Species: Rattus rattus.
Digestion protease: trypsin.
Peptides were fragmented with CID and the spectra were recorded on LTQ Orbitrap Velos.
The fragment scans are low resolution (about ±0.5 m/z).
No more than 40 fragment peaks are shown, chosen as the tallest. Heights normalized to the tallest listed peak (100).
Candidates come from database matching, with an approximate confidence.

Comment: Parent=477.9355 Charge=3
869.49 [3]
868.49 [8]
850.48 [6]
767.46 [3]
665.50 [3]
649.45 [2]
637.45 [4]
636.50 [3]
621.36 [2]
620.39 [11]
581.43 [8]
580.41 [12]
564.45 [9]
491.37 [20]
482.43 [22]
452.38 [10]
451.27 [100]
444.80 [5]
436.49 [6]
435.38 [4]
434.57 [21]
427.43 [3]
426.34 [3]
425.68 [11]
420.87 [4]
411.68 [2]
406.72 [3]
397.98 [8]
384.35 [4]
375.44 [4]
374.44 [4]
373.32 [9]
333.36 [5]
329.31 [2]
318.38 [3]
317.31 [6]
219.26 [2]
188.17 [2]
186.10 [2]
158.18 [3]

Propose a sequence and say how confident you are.
[iTRAQ8plex]-EGEM[Oxidation]TLK[iTRAQ8plex], confident, 99%

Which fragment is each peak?
y3²⁺ at 333.36, b4²⁺ at 384.35, y4-H2O²⁺ at 397.98, y4²⁺ at 406.72, b5-H2O²⁺ at 425.68, b5²⁺ at 434.57, y1 at 451.27, y1 isotope at 452.38, b6-H2O²⁺ at 482.43, b2 or b6²⁺ at 491.37, y2 at 564.45, b3 at 620.39, b3 isotope at 621.36, y3 at 665.50, b4 at 767.46, b5-H2O at 850.48, b5 at 868.49, b5 isotope at 869.49

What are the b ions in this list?
b3, b4 and b5.

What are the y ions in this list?
y1, y2, y3 and y4.

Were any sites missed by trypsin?
Zero.

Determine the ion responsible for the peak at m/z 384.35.
At m/z 384.35 the ion is b4²⁺, which denotes the first 4 residues (EGEM), charge 2+.